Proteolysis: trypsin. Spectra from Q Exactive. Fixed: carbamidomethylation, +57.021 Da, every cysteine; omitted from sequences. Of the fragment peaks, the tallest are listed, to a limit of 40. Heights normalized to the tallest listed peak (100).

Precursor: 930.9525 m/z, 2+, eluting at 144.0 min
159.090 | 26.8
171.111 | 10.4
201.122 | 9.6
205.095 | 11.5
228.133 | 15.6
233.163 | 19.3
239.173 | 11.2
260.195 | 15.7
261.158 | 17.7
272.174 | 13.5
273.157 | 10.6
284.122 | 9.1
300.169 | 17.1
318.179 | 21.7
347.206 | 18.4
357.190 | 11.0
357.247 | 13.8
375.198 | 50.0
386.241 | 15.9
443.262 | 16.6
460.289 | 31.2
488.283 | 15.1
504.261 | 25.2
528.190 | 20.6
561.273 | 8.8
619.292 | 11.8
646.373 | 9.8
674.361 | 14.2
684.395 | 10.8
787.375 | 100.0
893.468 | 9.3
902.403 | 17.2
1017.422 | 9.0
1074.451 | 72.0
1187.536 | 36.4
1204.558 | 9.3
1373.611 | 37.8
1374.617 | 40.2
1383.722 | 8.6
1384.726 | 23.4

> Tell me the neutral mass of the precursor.
The value is 1859.890 Da, the product of (m/z − 1.00728) and 2.

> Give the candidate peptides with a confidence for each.
GLFGIWLGDDPADEDLK (confidence 99%)

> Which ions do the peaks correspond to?
159.090 is imm. W, 171.111 is b2, 205.095 is FG internal, 233.163 is LF-CO internal, 260.195 is y2, 261.158 is LF internal, 284.122 is DPA internal, 300.169 is b3-H2O, 318.179 is b3, 347.206 is a4, 357.190 is b4-H2O, 375.198 is b4, 460.289 is a5, 488.283 is b5, 504.261 is y4, 528.190 is PADED internal, 619.292 is y5, 674.361 is b6, 787.375 is y7, 902.403 is y8, 1017.422 is y9, 1074.451 is y10, 1187.536 is y11, 1373.611 is y12, 1374.617 is y12 M+1

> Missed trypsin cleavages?
No, none.

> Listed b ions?
b2, b3, b4, b5 and b6.

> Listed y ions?
y2, y4, y5, y7, y8, y9, y10, y11 and y12.